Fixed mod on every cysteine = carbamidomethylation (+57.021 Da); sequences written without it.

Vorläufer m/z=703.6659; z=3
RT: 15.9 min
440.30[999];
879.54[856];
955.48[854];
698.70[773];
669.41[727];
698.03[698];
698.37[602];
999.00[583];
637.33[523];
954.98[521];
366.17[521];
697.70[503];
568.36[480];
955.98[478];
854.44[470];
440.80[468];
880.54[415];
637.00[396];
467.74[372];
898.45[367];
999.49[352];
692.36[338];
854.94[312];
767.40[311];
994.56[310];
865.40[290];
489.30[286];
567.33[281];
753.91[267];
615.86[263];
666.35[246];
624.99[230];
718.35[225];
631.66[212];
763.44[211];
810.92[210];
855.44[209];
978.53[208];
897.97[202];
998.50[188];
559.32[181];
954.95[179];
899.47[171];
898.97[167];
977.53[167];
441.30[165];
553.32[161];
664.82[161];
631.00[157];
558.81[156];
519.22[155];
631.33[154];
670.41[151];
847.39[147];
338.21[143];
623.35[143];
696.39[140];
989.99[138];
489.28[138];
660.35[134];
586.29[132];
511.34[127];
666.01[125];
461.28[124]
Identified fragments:
y4 511.34
y5 +G 568.36
y6 +T 669.41
y8 +PL 879.54
y9 +D 994.56
y12(2+) +FSY 696.39
y14(2+) +DN 810.92
y15(2+) +S 854.44
y16(2+) +S 897.97
y17(2+) +N 954.98
y17(3+) 637.33
y18(2+) +S 998.50
b5 489.30
b7 +DN 718.35
b8 +F 865.40
b11(2+) +SYD 615.86
b6-18 586.29
b8-18 847.39
precursor-18(3+) 698.03
y6 M+1 670.41
y8 M+1 880.54
Likeliest peptide: LSNSSDNFSYDPLTGHINK
Conf.: near certain, 99%
Modified residues: none
Monoisotopic mass: 2107.9811 Da
Cleavages seen: 12 of 18
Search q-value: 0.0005
Species: Saccharomyces cerevisiae
Observed mass: 2107.976 Da

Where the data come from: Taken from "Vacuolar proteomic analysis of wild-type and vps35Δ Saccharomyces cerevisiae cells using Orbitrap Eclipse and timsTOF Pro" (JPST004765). The sample was obtained from Saccharomyces cerevisiae. Recorded for this sample: strain: BY4741; material: isolated vacuoles; genotype: vps35 deletion; time: stationary phase. Protease for the digest: trypsin. The fragment scans are low resolution (about ±0.5 m/z).